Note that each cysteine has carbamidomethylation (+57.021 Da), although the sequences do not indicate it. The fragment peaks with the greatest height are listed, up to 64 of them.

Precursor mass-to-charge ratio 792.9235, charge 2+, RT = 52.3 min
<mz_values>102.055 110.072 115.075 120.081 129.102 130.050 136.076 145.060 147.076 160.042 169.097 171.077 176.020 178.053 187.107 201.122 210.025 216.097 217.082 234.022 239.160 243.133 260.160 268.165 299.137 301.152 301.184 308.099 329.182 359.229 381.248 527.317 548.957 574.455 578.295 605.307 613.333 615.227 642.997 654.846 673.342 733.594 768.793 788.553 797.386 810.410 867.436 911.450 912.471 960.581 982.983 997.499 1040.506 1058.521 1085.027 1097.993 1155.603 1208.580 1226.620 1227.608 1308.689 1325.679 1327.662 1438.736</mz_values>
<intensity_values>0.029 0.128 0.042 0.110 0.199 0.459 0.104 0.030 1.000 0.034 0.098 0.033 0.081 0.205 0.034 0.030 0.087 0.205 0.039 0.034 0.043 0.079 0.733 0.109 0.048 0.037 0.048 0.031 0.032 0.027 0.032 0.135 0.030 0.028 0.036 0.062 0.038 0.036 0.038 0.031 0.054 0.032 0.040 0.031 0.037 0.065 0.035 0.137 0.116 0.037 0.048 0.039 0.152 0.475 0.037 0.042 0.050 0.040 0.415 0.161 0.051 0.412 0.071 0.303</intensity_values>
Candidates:
  SGALTSGVHTFPAVLQ, probability 0.99
Theoretical neutral mass: 1583.8308 Da
Mass error: +1.1 ppm
Intensity explained: 67%
Bond coverage: 12 of 15
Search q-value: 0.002
Neutral mass: 1583.832 Da
Residues the ladder does not order: S1-G2, S6-V8
Explained peaks:
* 110.072 = immonium H
* 120.081 = immonium F
* 130.050 = y(1)-NH3
* 145.060 = b(2)
* 147.076 = y(1)
* 169.097 = internal-PA
* 216.097 = b(3)
* 243.133 = y(2)-NH3
* 260.160 = y(2)
* 268.165 = internal-PAV
* 301.184 = a(4)
* 329.182 = b(4)
* 359.229 = y(3)
* 381.248 = internal-PAVL
* 527.317 = y(5)
* 578.295 = b(12)^2
* 673.342 = b(8)
* 810.410 = b(9)
* 911.450 = b(10)
* 1040.506 = b(11)-H2O
* 1058.521 = b(11)
* 1155.603 = y(11)
* 1226.620 = b(13)
* 1325.679 = b(14)

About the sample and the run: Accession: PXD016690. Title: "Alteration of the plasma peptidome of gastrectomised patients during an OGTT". Origin (species): Homo sapiens. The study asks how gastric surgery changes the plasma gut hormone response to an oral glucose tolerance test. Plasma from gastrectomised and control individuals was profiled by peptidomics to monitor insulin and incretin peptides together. Sample conditions: material: blood plasma; extract: acetonitrile precipitation and HLB solid-phase extraction (peptides). There was no protease digestion in this experiment. MS/MS acquired on Q Exactive.